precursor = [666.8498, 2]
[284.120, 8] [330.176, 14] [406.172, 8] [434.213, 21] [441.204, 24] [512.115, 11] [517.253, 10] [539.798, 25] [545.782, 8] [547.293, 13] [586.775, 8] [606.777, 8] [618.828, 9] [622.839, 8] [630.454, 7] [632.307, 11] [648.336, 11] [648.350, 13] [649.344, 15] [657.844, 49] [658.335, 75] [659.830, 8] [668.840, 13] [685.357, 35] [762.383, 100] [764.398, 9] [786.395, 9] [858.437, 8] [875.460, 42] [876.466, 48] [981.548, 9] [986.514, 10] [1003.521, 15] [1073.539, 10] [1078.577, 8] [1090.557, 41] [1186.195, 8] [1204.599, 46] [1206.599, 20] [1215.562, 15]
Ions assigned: 434.21 (y(3)+), 547.29 (y(4)+), 648.35 (y(5)+), 762.38 (y(6)+), 875.46 (y(7)+), 1003.52 (y(8)+), 1090.56 (y(9)+), 545.78 (y(9)++), 1204.60 (y(10)+), 330.18 (b(3)+), 685.36 (b(6)+), 786.40 (b(7)+), 858.44 (y(7)-NH3+), 986.51 (y(8)-NH3+), 1073.54 (y(9)-NH3+), 441.20 (b(4)-NH3+), 657.84 (p-H2O++), 658.34 (p-NH3++)
Interpretation: KNSQINTLMQR, 99%
PTMs: none
Monoisotopic mass: 1331.6980 Da
Precursor error: -9.7 ppm
Share of listed intensity explained: 66%
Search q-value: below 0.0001
Precursor neutral mass: 1331.685 Da

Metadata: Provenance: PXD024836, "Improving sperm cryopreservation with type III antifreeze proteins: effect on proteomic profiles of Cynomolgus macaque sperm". Proteins were subjected to digestion with trypsin. Analysis was carried out on timsTOF Pro.